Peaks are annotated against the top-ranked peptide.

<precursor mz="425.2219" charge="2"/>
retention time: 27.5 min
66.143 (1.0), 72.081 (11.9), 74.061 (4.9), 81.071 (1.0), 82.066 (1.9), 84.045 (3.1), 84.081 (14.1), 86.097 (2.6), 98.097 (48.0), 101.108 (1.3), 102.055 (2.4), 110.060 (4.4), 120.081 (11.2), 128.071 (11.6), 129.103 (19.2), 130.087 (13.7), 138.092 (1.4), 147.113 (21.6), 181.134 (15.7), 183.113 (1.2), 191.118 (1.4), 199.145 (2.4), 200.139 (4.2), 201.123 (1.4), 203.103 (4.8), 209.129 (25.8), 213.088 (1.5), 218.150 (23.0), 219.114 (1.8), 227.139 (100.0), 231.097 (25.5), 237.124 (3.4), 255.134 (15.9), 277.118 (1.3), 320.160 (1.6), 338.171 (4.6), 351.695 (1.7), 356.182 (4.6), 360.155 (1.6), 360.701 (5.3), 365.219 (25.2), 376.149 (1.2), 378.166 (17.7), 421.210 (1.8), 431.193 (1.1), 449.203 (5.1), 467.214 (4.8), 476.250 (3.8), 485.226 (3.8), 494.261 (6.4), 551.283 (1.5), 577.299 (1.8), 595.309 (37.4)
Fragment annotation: y1 +K (147.113); y2 +A (218.150); y3 +F (365.219); y4 +E (494.261); y5 +T (595.309); b2 +[Delta:H(2)C(2)]-EV (255.134); b3 +T (356.182); b4 +E (485.226); y1-H2O (129.103); y1-NH3 (130.087); y2-H2O (200.139); y2-NH3 (201.123); y4-H2O (476.250); y5-H2O (577.299); b2-H2O (237.124); b3-H2O (338.171); b4-H2O (467.214); a1 (128.071); a2 (227.139); internal-FA-CO (191.118); internal-TE-CO (203.103); internal-TE-H2O (213.088); internal-FA (219.114); internal-TE (231.097); internal-EF (277.118); internal-TEF-H2O (360.155); internal-TEF (378.166); internal-TEFA (449.203); immonium V (72.081); immonium T (74.061); immonium E-H2O (84.045); immonium K-NH3 (84.081); immonium K (101.108); immonium E (102.055); immonium F (120.081)
Candidate sequences:
1. [Delta:H(2)C(2)]-EVTEFAK (fairly confident, 85%)
Modified residues: an acetaldehyde adduct on the N-terminus | Mass error: +1.5 ppm | Explained intensity: 78%

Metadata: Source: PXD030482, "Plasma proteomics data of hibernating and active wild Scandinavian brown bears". The sample was taken from Ursus arctos arctos. Sample conditions: material: blood plasma (EDTA); extract: 50K MWCO filter permeate. Digest: trypsin. For these measurements the instrument was Q Exactive HF and fragmentation was done by HCD.